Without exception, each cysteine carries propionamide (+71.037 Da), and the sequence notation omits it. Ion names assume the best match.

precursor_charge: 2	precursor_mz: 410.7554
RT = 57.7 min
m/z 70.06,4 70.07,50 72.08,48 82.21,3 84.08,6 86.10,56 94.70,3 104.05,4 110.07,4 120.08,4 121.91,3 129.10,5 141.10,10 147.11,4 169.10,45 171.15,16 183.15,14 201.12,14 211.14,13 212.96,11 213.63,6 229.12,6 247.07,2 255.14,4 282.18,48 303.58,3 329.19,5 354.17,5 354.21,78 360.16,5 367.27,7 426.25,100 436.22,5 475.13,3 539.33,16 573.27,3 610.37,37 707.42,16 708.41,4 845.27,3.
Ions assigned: 426.25 is y4, 354.21 is y7++, 86.10 is immonium L/I, 70.07 is immonium P, 282.18 is b3, 169.10 is PA internal, 610.37 is y6, 539.33 is y5, 707.42 is y7, 183.15 is a2, 211.14 is b2, 141.10 is PA-CO internal, 213.63 is y4++, 329.19 is y3, 255.14 is y2-NH3
ID: LPALPGPR, 99%
Modified residues: none
Formula: C38H65N11O9
Share of listed intensity explained: 74%
Cleavages seen: 5 of 7
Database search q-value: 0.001
Organism: Bos taurus
Order not shown by the fragments: G6-R8

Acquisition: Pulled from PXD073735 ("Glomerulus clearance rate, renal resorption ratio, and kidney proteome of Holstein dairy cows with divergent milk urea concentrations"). Taxon: Bos taurus. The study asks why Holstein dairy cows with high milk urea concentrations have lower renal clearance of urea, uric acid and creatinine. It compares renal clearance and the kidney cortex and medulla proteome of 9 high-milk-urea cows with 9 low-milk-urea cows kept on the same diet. Recorded for this sample: strain: German Holstein; material: kidney cortex and medulla; medium: total mixed ration, 15% crude protein. Proteins were cut into peptides with trypsin. The instrument in this experiment was Q Exactive HF.